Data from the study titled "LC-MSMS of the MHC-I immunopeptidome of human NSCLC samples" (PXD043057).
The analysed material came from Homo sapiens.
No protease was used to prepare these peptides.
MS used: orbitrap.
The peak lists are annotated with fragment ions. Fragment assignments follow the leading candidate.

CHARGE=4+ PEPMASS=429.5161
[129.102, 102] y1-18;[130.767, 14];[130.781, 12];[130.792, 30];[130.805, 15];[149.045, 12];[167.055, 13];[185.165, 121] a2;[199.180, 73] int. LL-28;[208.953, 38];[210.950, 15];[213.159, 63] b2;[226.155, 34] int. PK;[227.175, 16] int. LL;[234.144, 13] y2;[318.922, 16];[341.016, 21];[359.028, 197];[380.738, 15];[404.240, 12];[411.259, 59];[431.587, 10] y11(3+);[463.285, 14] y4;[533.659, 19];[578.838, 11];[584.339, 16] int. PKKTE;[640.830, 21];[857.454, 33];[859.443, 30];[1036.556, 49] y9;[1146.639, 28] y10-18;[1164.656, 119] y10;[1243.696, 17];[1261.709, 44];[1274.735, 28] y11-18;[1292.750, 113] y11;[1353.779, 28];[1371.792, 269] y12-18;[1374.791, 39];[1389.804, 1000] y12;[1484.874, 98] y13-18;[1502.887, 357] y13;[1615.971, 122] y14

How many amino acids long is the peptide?
Peptide length = 15 residues.

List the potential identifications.
VLLPKKTESQKTKSK
Confidence in the match: confident, 99%
Other possibilities: none

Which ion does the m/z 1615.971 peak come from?
Ion: y14. m/z: 1615.971. Corresponds to the last 14 residues (LLPKKTESQKTKSK), charge 1+.

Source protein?
Histone H2A.J (H2AJ, Q9BTM1), residues 115 to 129.

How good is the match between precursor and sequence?
Calculated m/z: 429.5161; error: 0.0 ppm.

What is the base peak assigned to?
The m/z 1389.804 peak is y12, meaning the last 12 residues (PKKTESQKTKSK), charge 1+.